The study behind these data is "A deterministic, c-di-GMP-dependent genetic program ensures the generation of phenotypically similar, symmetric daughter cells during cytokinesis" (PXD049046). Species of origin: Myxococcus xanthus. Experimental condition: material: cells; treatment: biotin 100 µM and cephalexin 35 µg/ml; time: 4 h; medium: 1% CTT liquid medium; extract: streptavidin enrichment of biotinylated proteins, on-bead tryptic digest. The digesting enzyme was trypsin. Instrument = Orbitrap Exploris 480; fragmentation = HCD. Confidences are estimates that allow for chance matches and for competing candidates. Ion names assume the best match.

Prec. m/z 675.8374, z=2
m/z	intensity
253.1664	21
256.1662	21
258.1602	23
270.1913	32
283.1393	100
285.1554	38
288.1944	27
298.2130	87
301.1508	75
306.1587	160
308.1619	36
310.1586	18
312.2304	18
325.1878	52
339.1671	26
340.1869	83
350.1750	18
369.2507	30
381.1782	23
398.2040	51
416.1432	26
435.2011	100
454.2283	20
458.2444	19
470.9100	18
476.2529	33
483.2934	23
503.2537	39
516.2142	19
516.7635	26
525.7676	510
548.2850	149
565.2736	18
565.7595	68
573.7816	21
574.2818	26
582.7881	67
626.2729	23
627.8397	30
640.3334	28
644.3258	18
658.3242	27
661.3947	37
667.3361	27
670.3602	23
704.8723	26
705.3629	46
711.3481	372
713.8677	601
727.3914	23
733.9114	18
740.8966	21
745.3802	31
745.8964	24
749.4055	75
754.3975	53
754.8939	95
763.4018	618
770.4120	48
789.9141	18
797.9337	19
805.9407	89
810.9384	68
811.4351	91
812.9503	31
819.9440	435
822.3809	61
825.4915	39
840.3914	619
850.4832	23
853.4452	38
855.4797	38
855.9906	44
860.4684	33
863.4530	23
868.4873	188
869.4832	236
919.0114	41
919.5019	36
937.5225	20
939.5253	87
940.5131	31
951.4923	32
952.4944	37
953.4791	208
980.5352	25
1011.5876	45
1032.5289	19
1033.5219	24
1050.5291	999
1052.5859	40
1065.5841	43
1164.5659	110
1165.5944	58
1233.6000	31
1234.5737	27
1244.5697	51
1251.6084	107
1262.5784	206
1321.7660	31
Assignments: {"b3-H2O+": 283.14, "b3+": 301.15, "y2+": 306.16, "NPI internal": 325.19, "PIE internal": 340.19, "b4-NH3+": 381.18, "b4+": 398.20, "y3+": 435.20, "NPIE internal": 454.23, "y8-H2O++": 516.76, "y8++": 525.77, "y4+": 548.29, "y9-H2O++": 573.78, "y9-NH3++": 574.28, "y9++": 582.79, "b6+": 640.33, "y5+": 711.35, "PIEYIE internal": 745.38, "y6-H2O+": 822.38, "y6+": 840.39, "y7+": 953.48, "y8+": 1050.53, "y9+": 1164.57, "y10-H2O+": 1233.60, "y10-NH3+": 1234.57, "y10+": 1251.61}
Potential peptides:
  VSNPIEYIEMR	almost certain, 99%
Formula: C59H95N15O19S | Error: -3.5 ppm | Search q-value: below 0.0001 | Measured neutral mass: 1349.660 Da